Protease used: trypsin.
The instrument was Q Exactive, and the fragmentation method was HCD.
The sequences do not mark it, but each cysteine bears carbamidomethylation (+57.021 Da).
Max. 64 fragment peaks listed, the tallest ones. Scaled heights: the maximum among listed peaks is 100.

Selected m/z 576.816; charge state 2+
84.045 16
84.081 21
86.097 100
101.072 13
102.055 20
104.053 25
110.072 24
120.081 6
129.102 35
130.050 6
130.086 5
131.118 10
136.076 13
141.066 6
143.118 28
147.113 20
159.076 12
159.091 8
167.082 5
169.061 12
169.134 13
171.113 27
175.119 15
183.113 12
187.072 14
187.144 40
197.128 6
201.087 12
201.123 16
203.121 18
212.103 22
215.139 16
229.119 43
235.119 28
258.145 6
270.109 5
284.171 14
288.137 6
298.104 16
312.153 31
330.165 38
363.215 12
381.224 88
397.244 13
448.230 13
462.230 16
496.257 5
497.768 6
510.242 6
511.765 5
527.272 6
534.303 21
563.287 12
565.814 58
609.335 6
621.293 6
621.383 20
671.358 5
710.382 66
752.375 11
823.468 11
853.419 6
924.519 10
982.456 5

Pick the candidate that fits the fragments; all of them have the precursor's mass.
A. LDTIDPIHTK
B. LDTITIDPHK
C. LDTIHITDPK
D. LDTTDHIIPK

B, LDTITIDPHK. Compare the matched b and y ions: 6 for A, 10 for B, 6 for C and 5 for D.

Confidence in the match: very high
Annotation: 147.113 -> y1 +K | 284.171 -> y2 +H | 381.224 -> y3 +P | 496.257 -> y4 +D | 609.335 -> y5 +I | 710.382 -> y6 +T | 823.468 -> y7 +I | 924.519 -> y8 +T | 229.119 -> b2 +LD | 330.165 -> b3 +T | 129.102 -> y1-H2O | 130.086 -> y1-NH3 | 363.215 -> y3-H2O | 511.765 -> y9-NH3++ | 312.153 -> b3-H2O | 201.123 -> a2 | 187.144 -> TI-CO internal | 197.128 -> TI-H2O internal | 215.139 -> TI internal | 235.119 -> PH internal | 84.081 -> Imm-K-NH3 | 86.097 -> Imm-L/I | 110.072 -> Imm-H